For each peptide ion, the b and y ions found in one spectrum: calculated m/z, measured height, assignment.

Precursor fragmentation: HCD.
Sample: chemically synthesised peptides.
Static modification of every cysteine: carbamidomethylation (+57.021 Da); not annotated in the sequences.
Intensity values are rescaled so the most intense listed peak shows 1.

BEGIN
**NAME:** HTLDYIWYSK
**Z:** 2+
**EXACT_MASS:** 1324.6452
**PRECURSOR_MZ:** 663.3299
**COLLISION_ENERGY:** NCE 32
147.113|0.40 y1
234.145|1.00 y2
239.114|0.93 b2
352.198|0.05 b3
397.208|0.69 y3
465.229|0.07 b7++
467.225|0.18 b4
583.287|0.59 y4
630.288|0.30 b5
696.372|0.12 y5
743.372|0.63 b6
859.435|0.17 y6
929.452|0.34 b7
974.462|0.18 y7
1087.546|0.45 y8
1092.515|0.09 b8
1179.547|0.03 b9
1188.594|0.38 y9
END

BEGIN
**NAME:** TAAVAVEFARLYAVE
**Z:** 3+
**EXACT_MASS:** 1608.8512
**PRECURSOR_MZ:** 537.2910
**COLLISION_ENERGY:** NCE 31
148.060|1.00 y1
173.092|0.27 b2
244.129|0.34 b3
247.129|0.15 y2
343.198|0.18 b4
414.235|0.13 b5
508.780|0.28 b10++
513.303|0.05 b6
565.322|0.07 b11++
968.520|0.05 y8
1016.552|0.05 b10
1129.636|0.17 b11
1363.737|0.07 b13
END

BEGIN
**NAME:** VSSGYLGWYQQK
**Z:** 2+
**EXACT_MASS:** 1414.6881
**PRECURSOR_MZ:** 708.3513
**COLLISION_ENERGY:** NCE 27
147.113|0.18 y1
187.108|0.21 b2
275.171|0.13 y2
331.161|0.05 b4
403.230|0.13 y3
461.743|0.03 y7++
566.293|0.30 y4
607.309|0.12 b6
615.301|0.05 y10++
752.373|0.19 y5
809.394|1.00 y6
850.409|0.06 b8
922.478|0.60 y7
1085.542|0.11 y8
1142.563|0.16 y9
1229.595|0.21 y10
1316.627|0.11 y11
END

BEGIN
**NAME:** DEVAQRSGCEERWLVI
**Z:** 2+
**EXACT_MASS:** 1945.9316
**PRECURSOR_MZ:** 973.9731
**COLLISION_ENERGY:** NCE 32
231.170|0.04 y2
245.077|0.17 b2
344.145|0.12 b3
415.182|0.04 b4
686.435|0.12 y5
699.342|0.07 b6
709.310|0.24 b12++
815.477|0.17 y6
851.938|0.42 y14++
858.892|0.10 b14++
908.426|0.20 b15++
916.460|1.00 y15++
1132.469|0.11 b10
1248.604|0.09 y10
1261.511|0.06 b11
END

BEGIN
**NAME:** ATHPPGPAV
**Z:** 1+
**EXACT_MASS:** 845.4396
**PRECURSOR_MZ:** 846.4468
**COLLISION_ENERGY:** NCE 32
286.176|0.03 y3
310.151|0.08 b3
343.198|0.02 y4
407.204|0.03 b4
440.250|0.11 y5
537.303|1.00 y6
561.278|0.02 b6
674.362|0.04 y7
729.368|0.02 b8
END

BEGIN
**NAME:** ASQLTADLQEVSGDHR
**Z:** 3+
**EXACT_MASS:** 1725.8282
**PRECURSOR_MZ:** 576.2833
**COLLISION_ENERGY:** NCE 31
159.076|0.42 b2
175.119|0.54 y1
287.135|0.45 b3
312.178|0.60 y2
335.667|0.12 y6++
400.219|0.34 b4
464.218|0.16 y8++
484.226|0.27 y4
501.267|0.10 b5
520.760|0.19 y9++
571.258|1.00 y5
578.273|0.36 y10++
613.792|0.53 y11++
664.315|0.91 y12++
670.327|0.79 y6
720.857|0.87 y13++
799.369|0.62 y7
927.428|0.42 y8
1040.512|0.18 y9
END

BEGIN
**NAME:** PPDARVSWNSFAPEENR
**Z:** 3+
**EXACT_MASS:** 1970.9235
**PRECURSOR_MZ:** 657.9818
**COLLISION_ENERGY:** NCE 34
175.119|0.14 y1
195.113|0.02 b2
269.143|0.02 b5++
289.162|0.28 y2
310.140|0.03 b3
322.654|0.30 y5++
358.172|0.04 y6++
362.193|0.02 b7++
418.204|0.17 y3
455.233|0.04 b8++
512.254|0.13 b9++
537.278|0.02 b5
547.247|0.18 y4
555.770|0.16 b10++
629.304|0.05 b11++
636.346|0.01 b6
644.300|1.00 y5
664.823|0.05 b12++
715.337|0.44 y6
723.378|0.02 b7
777.870|0.01 b14++
796.384|0.02 y13++
831.903|0.94 y14++
862.405|0.18 y7
889.416|0.13 y15++
909.458|0.03 b8
937.943|0.94 y16++
949.437|0.17 y8
1023.501|0.04 b9
1063.480|0.07 y9
1110.533|0.05 b10
1249.560|0.02 y10
1257.601|0.01 b11
1328.638|0.03 b12
1336.592|0.04 y11
1435.660|0.03 y12
END

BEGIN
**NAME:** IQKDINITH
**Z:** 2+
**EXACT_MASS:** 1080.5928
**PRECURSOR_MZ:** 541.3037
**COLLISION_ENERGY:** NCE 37
156.077|1.00 y1
242.150|0.18 b2
257.124|0.49 y2
370.208|0.09 y3
370.245|0.01 b3
420.732|0.07 y7++
484.251|0.18 y4
484.762|0.02 y8++
485.272|0.11 b4
597.336|0.14 y5
598.356|0.06 b5
712.362|0.27 y6
840.457|0.32 y7
968.516|0.02 y8
END

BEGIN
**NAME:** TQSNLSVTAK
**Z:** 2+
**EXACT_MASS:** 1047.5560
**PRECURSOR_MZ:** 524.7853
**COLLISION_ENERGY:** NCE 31
147.113|0.37 y1
218.150|0.08 y2
230.114|0.49 b2
317.146|0.04 b3
319.198|0.17 y3
418.266|0.05 y4
431.188|0.03 b4
505.298|0.23 y5
618.382|0.09 y6
631.305|0.04 b6
732.425|0.12 y7
819.457|1.00 y8
END

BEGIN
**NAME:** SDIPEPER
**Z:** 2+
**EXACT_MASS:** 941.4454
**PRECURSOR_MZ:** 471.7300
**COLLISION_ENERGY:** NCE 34
175.119|0.13 y1
203.066|0.13 b2
304.162|0.01 y2
314.158|0.19 y5++
316.150|0.01 b3
370.701|0.01 y6++
401.214|0.47 y3
530.257|0.08 y4
627.310|1.00 y5
740.394|0.04 y6
855.421|0.01 y7
END

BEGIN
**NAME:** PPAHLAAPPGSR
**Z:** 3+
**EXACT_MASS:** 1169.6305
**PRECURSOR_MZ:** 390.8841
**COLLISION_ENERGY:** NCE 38
175.119|0.17 y1
195.113|0.04 b2
202.108|0.08 b4++
208.616|0.11 y4++
257.143|0.14 y5++
258.650|0.19 b5++
262.151|0.02 y2
266.150|0.11 b3
294.169|0.10 b6++
319.172|0.12 y3
403.209|1.00 b4
416.225|0.90 y4
453.251|0.08 y9++
513.278|0.37 y5
516.293|0.14 b5
584.315|0.12 y6
587.330|0.12 b6
655.352|0.16 y7
658.367|0.07 b7
768.436|0.08 y8
END

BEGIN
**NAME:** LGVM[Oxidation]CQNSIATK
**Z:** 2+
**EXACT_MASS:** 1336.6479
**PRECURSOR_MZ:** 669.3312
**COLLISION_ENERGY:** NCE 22
147.113|0.23 y1
171.113|0.03 b2
248.160|0.47 y2
270.181|0.17 b3
319.198|0.72 y3
417.217|0.43 b4
432.282|0.13 y4
519.314|0.17 y5
534.744|1.00 y9++
577.247|0.09 b5
584.278|0.82 y10++
612.789|0.56 y11++
633.357|0.23 y6
705.306|0.11 b6
761.415|0.24 y7
819.349|0.11 b7
906.381|0.08 b8
921.446|0.58 y8
1019.465|0.28 b9
1068.481|0.38 y9
1090.502|0.20 b10
1191.550|0.15 b11
1224.571|0.04 y11
END

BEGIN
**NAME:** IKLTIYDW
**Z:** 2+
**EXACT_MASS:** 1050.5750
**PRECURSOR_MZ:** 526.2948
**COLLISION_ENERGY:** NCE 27
205.097|1.00 y1
242.186|0.25 b2
320.124|0.86 y2
355.270|0.11 b3
424.250|0.04 b7++
456.318|0.19 b4
483.187|0.22 y3
569.402|0.25 b5
596.271|0.05 y4
697.319|0.02 y5
732.465|0.20 b6
810.403|0.06 y6
847.492|0.64 b7
938.498|0.23 y7
END